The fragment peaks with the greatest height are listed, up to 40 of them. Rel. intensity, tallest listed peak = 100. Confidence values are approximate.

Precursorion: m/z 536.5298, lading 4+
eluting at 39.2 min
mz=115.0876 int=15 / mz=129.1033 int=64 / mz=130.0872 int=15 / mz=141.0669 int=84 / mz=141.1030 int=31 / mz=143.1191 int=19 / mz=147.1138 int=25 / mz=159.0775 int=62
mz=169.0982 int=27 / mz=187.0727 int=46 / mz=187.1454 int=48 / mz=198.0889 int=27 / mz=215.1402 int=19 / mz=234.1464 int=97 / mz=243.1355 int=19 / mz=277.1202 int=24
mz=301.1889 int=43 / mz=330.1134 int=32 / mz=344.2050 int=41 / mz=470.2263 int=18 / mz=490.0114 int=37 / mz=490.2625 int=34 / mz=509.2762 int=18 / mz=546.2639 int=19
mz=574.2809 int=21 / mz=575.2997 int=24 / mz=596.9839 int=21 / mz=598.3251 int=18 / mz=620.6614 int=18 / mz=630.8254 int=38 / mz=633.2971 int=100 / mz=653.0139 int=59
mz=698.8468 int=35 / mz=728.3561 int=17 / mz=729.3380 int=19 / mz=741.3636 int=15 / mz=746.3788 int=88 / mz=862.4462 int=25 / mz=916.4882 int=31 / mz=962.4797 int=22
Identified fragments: 147.1138 -> y1+, 234.1464 -> y2+, 728.3561 -> y6+, 962.4797 -> y8+, 574.2809 -> y10++, 630.8254 -> y11++, 596.9839 -> y16+++, 620.6614 -> y17+++, 653.0139 -> y18+++, 490.0114 -> y18++++, 187.0727 -> b2+, 129.1033 -> y1-H2O+, 130.0872 -> y1-NH3+, 490.2625 -> b10-NH3++, 159.0775 -> a2+, 470.2263 -> internal PASVD, 598.3251 -> internal PASVDK, 729.3380 -> internal PHHELD
Likeliest peptide: ADPASVDKVLGQPHHELDSK (probable)
PTMs: none; Molecular formula: C92H147N27O32; Monoisotopic mass: 2142.0705 Da; Protein match: RNA-binding protein Musashi homolog 2 (MSI2, Q96DH6); Location: 70-89; Species: Homo sapiens; Stretches of unproven order: A1-D2, S5-V9, G11-Q12, P13-H14, H15-D18

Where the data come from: Sample from Homo sapiens. Sample conditions: extract: whole proteome; method: triplex SILAC (light/medium/heavy), basic reversed-phase fractionation, Q Exactive; silac mix: light DMSO, medium lenalidomide 1 uM, heavy lenalidomide 10 uM; fraction: 20. Which fragmentation method? HCD.